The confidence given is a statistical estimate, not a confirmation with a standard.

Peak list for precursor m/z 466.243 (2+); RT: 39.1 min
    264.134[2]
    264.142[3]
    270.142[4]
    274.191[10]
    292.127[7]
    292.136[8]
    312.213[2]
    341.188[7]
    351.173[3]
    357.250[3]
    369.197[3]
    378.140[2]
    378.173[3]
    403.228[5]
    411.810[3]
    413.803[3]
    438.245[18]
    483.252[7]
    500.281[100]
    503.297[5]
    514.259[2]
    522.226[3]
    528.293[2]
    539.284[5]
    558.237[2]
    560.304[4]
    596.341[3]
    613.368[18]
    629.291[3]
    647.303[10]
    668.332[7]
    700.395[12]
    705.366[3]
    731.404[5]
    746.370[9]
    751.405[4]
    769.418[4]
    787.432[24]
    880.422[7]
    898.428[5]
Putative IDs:
1) GSSSIPEVR (confident)
Source protein: Uncharacterized mitochondrial carrier C8C9.12c (SPAC8C9.12c, O14281)
Protein positions: 236-244
Taxon: Schizosaccharomyces pombe
Observed mass: 930.471 Da
Residues whose order the peaks leave open: G1-S2, V8-R9
Fragment annotation:
y2 +VR	274.19
y3 +E	403.23
y4 +P	500.28
y5 +I	613.37
y6 +S	700.40
y7 +S	787.43
y4-NH3	483.25
y5-NH3	596.34
y7-H2O	769.42

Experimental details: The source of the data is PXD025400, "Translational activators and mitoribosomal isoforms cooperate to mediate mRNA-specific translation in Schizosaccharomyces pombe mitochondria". Taxonomy: Schizosaccharomyces pombe 927. The sample: material: mitochondria; extract: anti-cMyc immunoprecipitate. The proteins were cleaved with trypsin. Which instrument? timsTOF Pro.